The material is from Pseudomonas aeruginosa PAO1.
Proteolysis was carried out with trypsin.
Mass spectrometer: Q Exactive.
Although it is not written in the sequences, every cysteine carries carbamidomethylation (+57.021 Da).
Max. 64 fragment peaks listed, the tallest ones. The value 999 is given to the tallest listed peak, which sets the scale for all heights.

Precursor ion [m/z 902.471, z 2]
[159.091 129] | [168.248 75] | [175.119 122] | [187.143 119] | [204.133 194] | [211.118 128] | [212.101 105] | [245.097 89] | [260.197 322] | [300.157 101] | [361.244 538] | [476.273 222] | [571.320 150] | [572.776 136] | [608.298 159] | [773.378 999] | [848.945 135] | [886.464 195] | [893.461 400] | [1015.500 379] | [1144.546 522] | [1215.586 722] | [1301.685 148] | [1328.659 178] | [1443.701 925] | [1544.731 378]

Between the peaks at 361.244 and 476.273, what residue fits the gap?
Spacing 115.029 -> aspartate (D), residue mass 115.027.

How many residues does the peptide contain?
16 residues.

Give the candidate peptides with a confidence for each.
ARETISDLEEALDTLK, 0.99

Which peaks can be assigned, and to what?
[(211.118, "b2-NH3"), (260.197, "y2"), (300.157, "internal ALD"), (361.244, "y3"), (476.273, "y4"), (571.320, "b5"), (572.776, "b10²⁺"), (608.298, "b11²⁺"), (773.378, "b7"), (886.464, "b8"), (893.461, "prec-H2O²⁺"), (1015.500, "b9"), (1144.546, "b10"), (1215.586, "b11"), (1328.659, "b12"), (1443.701, "b13"), (1544.731, "b14")]

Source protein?
Transcriptional regulatory protein AlgP (algP, P15276), residues 77 to 92.

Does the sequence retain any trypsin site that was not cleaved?
1 (after R2).